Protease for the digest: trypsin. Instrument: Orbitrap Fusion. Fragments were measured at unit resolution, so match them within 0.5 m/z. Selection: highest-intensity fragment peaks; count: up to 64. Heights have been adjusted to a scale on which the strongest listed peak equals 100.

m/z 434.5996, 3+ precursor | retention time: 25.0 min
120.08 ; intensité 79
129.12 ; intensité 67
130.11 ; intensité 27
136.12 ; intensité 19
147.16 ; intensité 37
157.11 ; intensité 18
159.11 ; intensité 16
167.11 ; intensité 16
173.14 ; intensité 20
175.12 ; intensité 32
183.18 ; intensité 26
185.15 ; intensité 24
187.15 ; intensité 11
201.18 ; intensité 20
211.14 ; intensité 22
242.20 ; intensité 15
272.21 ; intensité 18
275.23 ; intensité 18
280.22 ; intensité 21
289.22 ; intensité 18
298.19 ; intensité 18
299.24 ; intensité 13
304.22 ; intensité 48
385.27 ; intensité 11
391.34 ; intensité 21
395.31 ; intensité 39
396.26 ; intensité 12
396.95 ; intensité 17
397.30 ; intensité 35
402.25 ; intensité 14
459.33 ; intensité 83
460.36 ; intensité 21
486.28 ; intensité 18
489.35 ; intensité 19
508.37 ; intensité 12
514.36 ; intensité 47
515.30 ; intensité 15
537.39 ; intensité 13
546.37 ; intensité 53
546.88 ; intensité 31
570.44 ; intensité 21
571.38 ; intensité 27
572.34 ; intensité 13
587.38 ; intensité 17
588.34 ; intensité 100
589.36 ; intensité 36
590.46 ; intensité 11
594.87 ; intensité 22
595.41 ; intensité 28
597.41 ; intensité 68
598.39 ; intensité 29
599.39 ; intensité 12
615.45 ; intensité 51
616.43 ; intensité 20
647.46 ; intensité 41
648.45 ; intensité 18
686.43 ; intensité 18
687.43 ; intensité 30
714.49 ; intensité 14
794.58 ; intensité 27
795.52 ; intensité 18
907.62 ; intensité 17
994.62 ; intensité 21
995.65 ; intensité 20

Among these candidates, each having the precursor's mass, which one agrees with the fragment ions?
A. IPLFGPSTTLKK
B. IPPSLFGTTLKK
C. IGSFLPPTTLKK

B. Series b and y, matched ions: 7 for A, 14 for B and 7 for C.

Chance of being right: 0.99
Ion assignments:
- imm F, 120.08
- y1-H2O, 129.12
- y1, 147.16
- a2, 183.18
- b2, 211.14
- y2, 275.23
- a3, 280.22
- b4, 395.31
- b4 iso1, 396.26
- y11³⁺, 397.30
- y4, 489.35
- b5, 508.37
- b10²⁺, 514.36
- y10²⁺, 546.37
- y11²⁺, 594.87
- y6, 647.46
- y6 iso1, 648.45
- y7, 794.58
- y7 iso1, 795.52
- y8, 907.62
- y9, 994.62